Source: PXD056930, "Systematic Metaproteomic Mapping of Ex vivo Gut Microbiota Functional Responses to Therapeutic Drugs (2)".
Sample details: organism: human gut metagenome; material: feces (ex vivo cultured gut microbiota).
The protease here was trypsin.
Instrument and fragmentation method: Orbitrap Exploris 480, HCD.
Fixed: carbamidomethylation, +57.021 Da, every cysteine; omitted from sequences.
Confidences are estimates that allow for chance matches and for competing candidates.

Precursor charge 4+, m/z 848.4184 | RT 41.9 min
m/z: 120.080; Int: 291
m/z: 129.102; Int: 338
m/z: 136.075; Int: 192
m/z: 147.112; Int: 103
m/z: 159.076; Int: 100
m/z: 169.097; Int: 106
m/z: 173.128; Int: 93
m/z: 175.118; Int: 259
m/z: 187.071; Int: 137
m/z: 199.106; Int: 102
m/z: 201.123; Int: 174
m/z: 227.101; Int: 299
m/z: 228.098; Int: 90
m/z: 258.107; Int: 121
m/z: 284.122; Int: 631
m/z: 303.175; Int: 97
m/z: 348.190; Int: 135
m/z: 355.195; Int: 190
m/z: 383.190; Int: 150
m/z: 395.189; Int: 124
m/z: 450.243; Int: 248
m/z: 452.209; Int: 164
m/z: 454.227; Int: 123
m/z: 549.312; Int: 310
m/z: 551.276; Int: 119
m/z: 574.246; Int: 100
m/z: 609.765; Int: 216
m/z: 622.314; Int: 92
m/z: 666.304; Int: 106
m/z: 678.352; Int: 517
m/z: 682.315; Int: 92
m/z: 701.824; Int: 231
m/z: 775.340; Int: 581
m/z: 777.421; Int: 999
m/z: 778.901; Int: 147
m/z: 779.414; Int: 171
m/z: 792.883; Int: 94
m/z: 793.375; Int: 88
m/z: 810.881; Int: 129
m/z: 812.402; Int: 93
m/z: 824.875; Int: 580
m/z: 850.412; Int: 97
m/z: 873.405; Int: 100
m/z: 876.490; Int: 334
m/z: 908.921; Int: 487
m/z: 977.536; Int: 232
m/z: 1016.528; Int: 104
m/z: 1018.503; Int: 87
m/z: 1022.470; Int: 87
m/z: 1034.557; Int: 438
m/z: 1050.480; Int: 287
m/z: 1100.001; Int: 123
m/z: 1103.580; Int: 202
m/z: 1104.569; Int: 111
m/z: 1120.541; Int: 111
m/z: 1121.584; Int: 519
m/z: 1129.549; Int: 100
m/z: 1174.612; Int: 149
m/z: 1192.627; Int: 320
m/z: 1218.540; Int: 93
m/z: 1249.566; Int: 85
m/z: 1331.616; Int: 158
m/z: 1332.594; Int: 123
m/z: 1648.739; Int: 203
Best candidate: GEAFDPHQHQAIAM[Oxidation]VPAPEGVASGTVVEVFQR
Certainty: very strong, 99%
PTMs: oxidation on M14
Chemical formula: C149H228N42O47S
Error: -0.5 ppm
Cleavages seen: 22 of 31
Explained peaks:
120.080  immonium F
159.076  a2
169.097  int PA
173.128  int TV-CO
175.118  y1
187.071  b2
199.106  int PE-CO
201.123  int TV
227.101  int PE
258.107  b3
284.122  int PEG
303.175  y2
383.190  int PEGV
395.189  int PAPE
450.243  y3
452.209  int PAPEG
454.227  int PEGVA
549.312  y4
551.276  int PAPEGV
574.246  b10++
609.765  b11++
666.304  b12++
678.352  y5
701.824  b13++
775.340  b14++
777.421  y6
778.901  y15-H2O++
824.875  b15++
873.405  b16++
876.490  y7
908.921  b17++
977.536  y8
1034.557  y9
1050.480  b20++
1103.580  y10-H2O
1104.569  y10-NH3
1121.584  y10
1174.612  y11-H2O
1192.627  y11
1249.566  b25-NH3++
1331.616  b12
1648.739  b15